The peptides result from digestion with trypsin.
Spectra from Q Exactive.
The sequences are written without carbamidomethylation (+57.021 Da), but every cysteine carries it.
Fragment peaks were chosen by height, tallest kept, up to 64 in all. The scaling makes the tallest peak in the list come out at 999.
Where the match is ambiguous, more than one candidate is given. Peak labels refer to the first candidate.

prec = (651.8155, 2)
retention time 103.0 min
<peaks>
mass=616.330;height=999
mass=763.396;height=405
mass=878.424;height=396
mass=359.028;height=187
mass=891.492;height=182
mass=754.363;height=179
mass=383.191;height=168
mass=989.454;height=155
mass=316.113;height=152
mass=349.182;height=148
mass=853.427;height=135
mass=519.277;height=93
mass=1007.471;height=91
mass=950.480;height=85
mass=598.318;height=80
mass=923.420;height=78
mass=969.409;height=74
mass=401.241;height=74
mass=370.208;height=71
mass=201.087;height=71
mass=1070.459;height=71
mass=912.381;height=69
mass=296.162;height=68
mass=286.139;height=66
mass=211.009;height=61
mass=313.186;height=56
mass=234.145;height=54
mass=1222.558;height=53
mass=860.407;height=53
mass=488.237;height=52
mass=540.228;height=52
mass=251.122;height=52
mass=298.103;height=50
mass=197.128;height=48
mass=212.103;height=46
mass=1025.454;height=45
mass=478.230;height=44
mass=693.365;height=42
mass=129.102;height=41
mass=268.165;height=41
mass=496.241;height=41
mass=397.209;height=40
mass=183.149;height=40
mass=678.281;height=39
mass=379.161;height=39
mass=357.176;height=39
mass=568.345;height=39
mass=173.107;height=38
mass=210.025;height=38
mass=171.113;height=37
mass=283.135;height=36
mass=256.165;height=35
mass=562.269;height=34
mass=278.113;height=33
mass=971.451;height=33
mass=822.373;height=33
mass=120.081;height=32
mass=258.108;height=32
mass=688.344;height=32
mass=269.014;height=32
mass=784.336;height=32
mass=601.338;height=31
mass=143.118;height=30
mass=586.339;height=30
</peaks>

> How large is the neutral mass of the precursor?
(m/z − 1.00728) × 2 = 1301.616 Da.

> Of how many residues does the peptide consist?
12 residues long.

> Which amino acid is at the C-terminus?
It is lysine (K).

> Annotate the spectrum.
616.330: y6
763.396: y7
878.424: y8
383.191: PGID internal
989.454: y9-H2O
316.113: AED internal
519.277: y5
1007.471: y9
598.318: y6-H2O
201.087: AE internal
296.162: b3
286.139: GID internal
234.145: y2
860.407: y8-H2O
540.228: b5
298.103: AED-H2O internal
197.128: a2
129.102: y1-H2O
268.165: a3
171.113: GI internal
120.081: imm. F
143.118: GI-CO internal

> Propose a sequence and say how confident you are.
* [Gln->pyro-Glu]-QIAEDFPGIDSK (99%)

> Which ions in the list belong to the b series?
b3 and b5.

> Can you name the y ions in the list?
y2, y5, y6, y7, y8 and y9.